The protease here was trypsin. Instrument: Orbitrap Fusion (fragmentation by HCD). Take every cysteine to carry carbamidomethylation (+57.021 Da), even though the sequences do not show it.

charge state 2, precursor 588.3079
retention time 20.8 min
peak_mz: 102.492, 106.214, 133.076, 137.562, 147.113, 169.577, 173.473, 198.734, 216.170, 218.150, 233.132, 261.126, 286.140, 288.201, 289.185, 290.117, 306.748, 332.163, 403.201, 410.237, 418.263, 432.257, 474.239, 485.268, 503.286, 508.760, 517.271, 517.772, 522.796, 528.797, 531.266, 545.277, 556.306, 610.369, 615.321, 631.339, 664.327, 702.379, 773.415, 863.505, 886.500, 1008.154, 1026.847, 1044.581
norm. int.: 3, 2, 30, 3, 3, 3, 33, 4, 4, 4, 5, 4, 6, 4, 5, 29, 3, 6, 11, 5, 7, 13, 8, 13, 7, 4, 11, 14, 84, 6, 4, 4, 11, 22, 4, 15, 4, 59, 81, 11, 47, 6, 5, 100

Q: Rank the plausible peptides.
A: AAM(+15.99)LAAQDVAAK, 99%

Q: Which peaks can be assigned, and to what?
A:
147.11,y(1)
218.15,y(2)
233.13,internal-M(+15.99)L-CO
261.13,internal-M(+15.99)L
286.14,internal-DVA
289.19,y(3)
290.12,b(3)
332.16,internal-AM(+15.99)L
403.20,b(4)
410.24,b(5)-CH4SO
474.24,b(5)
485.27,y(5)-H2O
503.29,y(5)
508.76,y(10)-NH3^2
517.27,y(10)^2
517.77,y(10)^2 M+1
545.28,b(6)
556.31,prec-CH4SO^2
631.34,y(6)
702.38,y(7)
773.42,y(8)
886.50,y(9)

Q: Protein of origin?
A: 40S ribosomal protein S14 (rps14a, B6JY89), residues 61 to 72 (other genes whose proteins hold it: 1).

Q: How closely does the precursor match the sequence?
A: The mass error is -0.3 ppm, as the calculated m/z is 588.3081.

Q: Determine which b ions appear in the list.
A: b3, b4, b5 and b6.

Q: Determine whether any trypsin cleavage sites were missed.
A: The peptide contains none.